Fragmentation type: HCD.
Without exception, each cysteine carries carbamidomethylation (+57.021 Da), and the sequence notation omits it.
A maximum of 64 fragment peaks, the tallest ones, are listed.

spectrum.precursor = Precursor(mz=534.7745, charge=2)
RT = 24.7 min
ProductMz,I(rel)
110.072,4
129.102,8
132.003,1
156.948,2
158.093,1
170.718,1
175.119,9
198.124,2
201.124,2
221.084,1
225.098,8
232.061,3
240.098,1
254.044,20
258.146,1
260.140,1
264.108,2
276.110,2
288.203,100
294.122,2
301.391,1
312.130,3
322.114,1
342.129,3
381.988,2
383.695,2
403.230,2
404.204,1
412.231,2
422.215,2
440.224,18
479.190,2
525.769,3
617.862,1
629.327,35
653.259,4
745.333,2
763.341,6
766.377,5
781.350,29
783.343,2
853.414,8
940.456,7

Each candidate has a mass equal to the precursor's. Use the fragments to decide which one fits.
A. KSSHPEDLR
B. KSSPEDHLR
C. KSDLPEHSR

Select A (KSSHPEDLR).

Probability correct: 99%
Marked peaks:
y1	175.12
y2	288.20
y3	403.23
y5	629.33
y6	766.38
y6 2+	383.70
y7	853.41
y8	940.46
b4	440.22
b7	781.35
y1-NH3	158.09
b2-H2O	198.12
b4-H2O	422.22
b5-H2O 2+	260.14
b7-H2O	763.34
a4	412.23
precursor-H2O 2+	525.77
int(SH)	225.10
int(SSH-H2O)	294.12
int(SSH)	312.13
int(PED)	342.13
int(HPED)	479.19
imm(H)	110.07